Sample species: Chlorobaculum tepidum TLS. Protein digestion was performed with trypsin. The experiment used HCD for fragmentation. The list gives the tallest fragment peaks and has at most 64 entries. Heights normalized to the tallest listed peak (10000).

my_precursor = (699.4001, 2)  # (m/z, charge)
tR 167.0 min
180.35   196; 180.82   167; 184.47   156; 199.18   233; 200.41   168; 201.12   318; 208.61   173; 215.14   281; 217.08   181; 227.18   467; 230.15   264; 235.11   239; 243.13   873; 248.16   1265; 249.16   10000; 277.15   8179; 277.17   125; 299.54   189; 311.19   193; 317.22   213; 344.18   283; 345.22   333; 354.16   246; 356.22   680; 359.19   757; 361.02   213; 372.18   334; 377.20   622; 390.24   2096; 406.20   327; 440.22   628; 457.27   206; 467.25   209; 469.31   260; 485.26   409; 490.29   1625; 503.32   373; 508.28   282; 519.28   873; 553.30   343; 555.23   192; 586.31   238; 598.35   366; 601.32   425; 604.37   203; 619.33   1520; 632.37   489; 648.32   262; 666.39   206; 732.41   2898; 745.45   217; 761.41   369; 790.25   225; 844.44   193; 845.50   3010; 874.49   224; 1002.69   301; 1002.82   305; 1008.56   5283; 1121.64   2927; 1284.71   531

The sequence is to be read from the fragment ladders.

The precursor has m/z 699.4001 and charge 2+, which gives a neutral mass of 1396.786 Da.

y-ion series, C-terminus onward, starting at 19.018 (water plus a proton):
y2 248.16: +229.14 = possibly K + T
y3 377.20: +129.04 = E
y4 490.29: +113.09 = L/I
y5 619.33: +129.04 = E
y6 732.41: +113.08 = L/I
y7 845.50: +113.09 = L/I
y8 1008.56: +163.06 = Y
y9 1121.64: +113.08 = L/I
y10 1284.71: +163.07 = Y
Beyond the last y ion, up to the whole peptide (MH+): 113.08 = L/I

Starting from a proton (1.007), the b series reads from the N-terminus:
b2 277.15: +276.14 = possibly L/I + Y
b3 390.24: +113.09 = L/I
b4 553.30: +163.06 = Y
b5 666.39: +113.09 = L/I

From these steps alone: LYLYLLELE<gap 229.14>. Leu and Ile weigh the same, so both are written L.

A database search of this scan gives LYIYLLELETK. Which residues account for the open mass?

The gap of 229.14 is TK, calculated 229.143.
Peptide mass: 1396.785 Da (calculated).

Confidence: 99%
Peak labels: 199.18 internal-LL-28 | 215.14 internal-LE-28 | 227.18 internal-LL | 230.15 y(2)-18 | 243.13 internal-LE | 248.16 y(2) | 249.16 a(2) | 277.15 b(2) | 344.18 internal-LET | 354.16 internal-ELE-18 | 356.22 internal-LLE | 359.19 y(3)-18 | 372.18 internal-ELE | 377.20 y(3) | 390.24 b(3) | 440.22 internal-YIY | 485.26 internal-LELE | 490.29 y(4) | 503.32 internal-IYLL | 519.28 internal-YLLE | 553.30 b(4) | 601.32 y(5)-18 | 619.33 y(5) | 666.39 b(5) | 732.41 y(6) | 845.50 y(7) | 1008.56 y(8) | 1121.64 y(9) | 1284.71 y(10)